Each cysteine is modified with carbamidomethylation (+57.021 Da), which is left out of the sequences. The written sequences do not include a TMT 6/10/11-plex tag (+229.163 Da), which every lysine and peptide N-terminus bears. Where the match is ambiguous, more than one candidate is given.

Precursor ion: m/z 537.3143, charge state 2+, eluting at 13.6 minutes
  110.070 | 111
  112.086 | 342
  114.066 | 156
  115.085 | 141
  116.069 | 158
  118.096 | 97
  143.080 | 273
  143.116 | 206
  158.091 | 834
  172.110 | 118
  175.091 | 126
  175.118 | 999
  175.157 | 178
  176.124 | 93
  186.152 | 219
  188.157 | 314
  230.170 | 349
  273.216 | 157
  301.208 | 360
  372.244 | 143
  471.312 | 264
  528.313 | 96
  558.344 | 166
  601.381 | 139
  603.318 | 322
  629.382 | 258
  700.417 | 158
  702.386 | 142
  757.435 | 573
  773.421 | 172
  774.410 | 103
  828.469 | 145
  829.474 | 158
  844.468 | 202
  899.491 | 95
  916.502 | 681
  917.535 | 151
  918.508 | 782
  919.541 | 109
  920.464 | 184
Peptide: AAVSAAGAAR (99%)
Elemental formula: C42[13C]4H81N14[15N]O14
Precursor mass error: -4.8 ppm
Explained intensity: 60%
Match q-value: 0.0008
Ion assignments: 175.118 y_1+, 158.091 y_1-NH3+, 757.435 b_7+, 301.208 b_1+, 230.170 whole tag, 112.086 R-NH3 immonium, 603.318 y_7+, 143.080 int. AA, 471.312 b_3+, 629.382 b_5+, 773.421 y_9+, 558.344 b_4+, 700.417 b_6+, 273.216 a_1+, 828.469 b_8+, 372.244 b_2+, 702.386 y_8+, 115.085 int. AA-CO, 601.381 a_5+, 528.313 prec-H2O++, 176.124 y_1+ iso1

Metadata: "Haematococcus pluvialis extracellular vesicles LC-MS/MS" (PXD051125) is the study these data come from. Sample details: organism: Haematococcus pluvialis; material: extracellular vesicles from culture medium; treatment: high light (350 µmol/m2/s) and sodium acetate (45 mM) stress; extract: exosome protein extraction kit, tryptic peptides; method: TMT labelling, HPLC fractionation, LC-MS/MS. Digest: trypsin.